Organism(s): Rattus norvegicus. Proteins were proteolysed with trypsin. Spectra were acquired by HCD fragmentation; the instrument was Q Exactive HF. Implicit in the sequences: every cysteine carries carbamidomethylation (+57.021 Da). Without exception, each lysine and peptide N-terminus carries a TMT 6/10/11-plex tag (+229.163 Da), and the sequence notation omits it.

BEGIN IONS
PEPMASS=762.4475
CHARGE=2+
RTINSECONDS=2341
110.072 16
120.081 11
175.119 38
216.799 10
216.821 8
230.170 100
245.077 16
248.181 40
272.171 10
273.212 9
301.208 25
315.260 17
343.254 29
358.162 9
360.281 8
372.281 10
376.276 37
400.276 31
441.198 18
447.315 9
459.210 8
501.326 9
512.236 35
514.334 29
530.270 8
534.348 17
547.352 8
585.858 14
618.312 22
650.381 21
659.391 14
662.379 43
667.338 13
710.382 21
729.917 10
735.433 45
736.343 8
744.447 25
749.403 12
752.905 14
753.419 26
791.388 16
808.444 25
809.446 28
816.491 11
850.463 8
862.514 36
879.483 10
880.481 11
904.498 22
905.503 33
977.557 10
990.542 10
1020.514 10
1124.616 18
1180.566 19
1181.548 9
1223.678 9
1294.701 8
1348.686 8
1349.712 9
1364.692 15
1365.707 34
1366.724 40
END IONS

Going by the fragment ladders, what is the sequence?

The neutral mass is 1522.880 Da for the 2+ precursor at m/z 762.4475.

Take water plus a proton (19.018) as the start and read the y series from the C-terminus:
y1 376.276: +357.258 = K(+229.16)
y2 447.315: +71.039 = A
y3 534.348: +87.033 = S
y? 862.514: +328.166 = residues not identified by this step
y? 977.557: +115.043 = D
y? 1124.616: +147.059 = F
y? 1223.678: +99.062 = V
Remainder from the last y ion to MH+: 300.21 = A with the terminal +229.16

b-ion series, N-terminus onward, starting at 1.007 (a proton):
b1 301.208: +300.201 = A with the terminal +229.16
b2 400.276: +99.068 = V
b3 547.352: +147.076 = F
b4 662.379: +115.027 = D
b5 749.403: +87.024 = S
b7 990.542: +241.139 = a gap that may be L/I + Q (this step gives no order)
(MH+ - H2O) less the final b ion: 515.34 = residues not identified by this step

Combined: AVFDS[gap 241.139]SAK. These steps give only the mass of each gap.

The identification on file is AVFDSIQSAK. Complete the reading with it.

The gap of 241.139 is IQ, calculated 241.143.
Its calculated mass is 1522.876 Da, and the precursor gives 1522.880.

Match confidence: confident, 99%
Annotated peaks:
| m/z | ion |
|---|---|
| 120.081 | immonium F |
| 230.170 | cleaved tag |
| 273.212 | a1 |
| 301.208 | b1 |
| 372.281 | a2 |
| 376.276 | y1 |
| 400.276 | b2 |
| 447.315 | y2 |
| 534.348 | y3 |
| 547.352 | b3 |
| 662.379 | b4 |
| 749.403 | b5 |
| 862.514 | y6 |
| 977.557 | y7 |
| 990.542 | b7 |
| 1124.616 | y8 |
| 1223.678 | y9 |